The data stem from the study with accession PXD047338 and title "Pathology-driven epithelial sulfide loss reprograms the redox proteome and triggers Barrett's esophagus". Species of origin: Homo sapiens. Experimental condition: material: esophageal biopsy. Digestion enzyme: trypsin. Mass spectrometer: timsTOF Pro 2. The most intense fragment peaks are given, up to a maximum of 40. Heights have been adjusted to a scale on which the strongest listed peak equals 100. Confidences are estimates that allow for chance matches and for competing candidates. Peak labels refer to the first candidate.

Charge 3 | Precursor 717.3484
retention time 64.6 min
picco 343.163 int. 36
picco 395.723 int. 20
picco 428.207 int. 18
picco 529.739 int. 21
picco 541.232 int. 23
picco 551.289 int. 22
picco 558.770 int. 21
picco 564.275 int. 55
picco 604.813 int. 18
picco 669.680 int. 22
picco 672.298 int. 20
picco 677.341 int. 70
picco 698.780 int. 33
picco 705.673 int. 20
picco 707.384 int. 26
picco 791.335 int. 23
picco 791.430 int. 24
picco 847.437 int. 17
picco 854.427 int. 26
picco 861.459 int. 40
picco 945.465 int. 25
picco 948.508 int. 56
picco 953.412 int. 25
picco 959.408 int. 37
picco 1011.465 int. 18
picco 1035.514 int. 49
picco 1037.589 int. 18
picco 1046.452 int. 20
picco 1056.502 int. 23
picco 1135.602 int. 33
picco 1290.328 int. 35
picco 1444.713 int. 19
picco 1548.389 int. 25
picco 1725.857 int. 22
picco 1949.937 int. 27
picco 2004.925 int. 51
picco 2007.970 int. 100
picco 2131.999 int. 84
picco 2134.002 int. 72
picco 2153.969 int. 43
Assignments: 677.34 [y(6)], 395.72 [y(7)++], 861.46 [y(8)], 948.51 [y(9)], 1035.51 [y(10)], 791.34 [b(8)], 672.30 [b(14)-NH3++], 343.16 [internal-NLD]
First choice: GSGGEW[Dioxidation]KGPQVSSALNLDTSK
Chance of being right: 0.35
Runners-up: something unlisted (confidence 0.65)
Neutral mass: 2149.023 Da